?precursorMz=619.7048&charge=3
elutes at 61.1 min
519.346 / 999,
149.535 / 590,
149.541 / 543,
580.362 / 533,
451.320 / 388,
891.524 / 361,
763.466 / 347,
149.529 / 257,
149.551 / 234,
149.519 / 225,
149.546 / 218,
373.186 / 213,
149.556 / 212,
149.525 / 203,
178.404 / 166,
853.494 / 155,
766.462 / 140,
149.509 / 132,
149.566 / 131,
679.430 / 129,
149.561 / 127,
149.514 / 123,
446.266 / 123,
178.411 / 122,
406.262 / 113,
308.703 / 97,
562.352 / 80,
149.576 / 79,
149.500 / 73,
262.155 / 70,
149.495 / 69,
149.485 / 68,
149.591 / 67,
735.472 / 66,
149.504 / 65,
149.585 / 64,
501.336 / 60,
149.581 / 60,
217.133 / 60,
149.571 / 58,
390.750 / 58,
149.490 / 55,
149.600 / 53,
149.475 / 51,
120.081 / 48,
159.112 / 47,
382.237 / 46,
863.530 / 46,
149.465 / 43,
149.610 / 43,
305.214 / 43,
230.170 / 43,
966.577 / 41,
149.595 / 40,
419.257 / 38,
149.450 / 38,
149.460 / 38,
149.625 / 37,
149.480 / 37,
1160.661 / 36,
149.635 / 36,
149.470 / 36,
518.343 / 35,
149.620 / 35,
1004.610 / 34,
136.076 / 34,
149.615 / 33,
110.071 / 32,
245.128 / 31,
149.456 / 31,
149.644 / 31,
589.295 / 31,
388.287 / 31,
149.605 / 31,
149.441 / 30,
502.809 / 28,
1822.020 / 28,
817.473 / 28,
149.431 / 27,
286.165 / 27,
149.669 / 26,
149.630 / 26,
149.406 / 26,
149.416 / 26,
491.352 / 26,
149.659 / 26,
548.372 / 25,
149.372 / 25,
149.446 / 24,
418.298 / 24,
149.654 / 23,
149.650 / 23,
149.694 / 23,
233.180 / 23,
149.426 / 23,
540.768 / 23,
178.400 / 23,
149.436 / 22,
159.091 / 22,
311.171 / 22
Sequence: (+304.21)-TLPFQLSSVEK(+304.21)
Est. probability: 99%
Competing matches: nothing close
Calculated monoisotopic mass: 1856.0904 Da | Precursor mass error: +1.1 ppm | Backbone bonds with an ion: 9 of 10 | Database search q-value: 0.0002 | Species: Homo sapiens | Measured neutral mass: 1856.093 Da | Order not fixed by the main ion series: P3-F4
Matched peaks: y1 (451.320); y2 (580.362); y3 (679.430); y4 (766.462); y5 (853.494); y6 (966.577); b1 (406.262); b2 (519.346); b4 (763.466); b5 (891.524); b6 (1004.610); y2-H2O (562.352); b2-H2O (501.336); b8-H2O (1160.661); a2 (491.352); a4 (735.472); a5 (863.530); internal PFQ (373.186); immonium F (120.081); cleaved tag (305.214)

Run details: Sample origin: Homo sapiens. The study tests whether degrading MDM2 (KTX-049, KT-253) activates p53 more potently than inhibiting it (DS-3032) in Merkel cell carcinoma. In this dataset, virus-positive MCC cell lines MKL-1 and WaGa were treated in triplicate with DMSO, KTX-049 or DS-3032 for 1 or 24 h. Their proteomes were profiled by TMT multiplexing, with each run being one fraction of a cell-line plex. The digesting enzyme was trypsin. These are HCD spectra acquired on Orbitrap Fusion Lumos.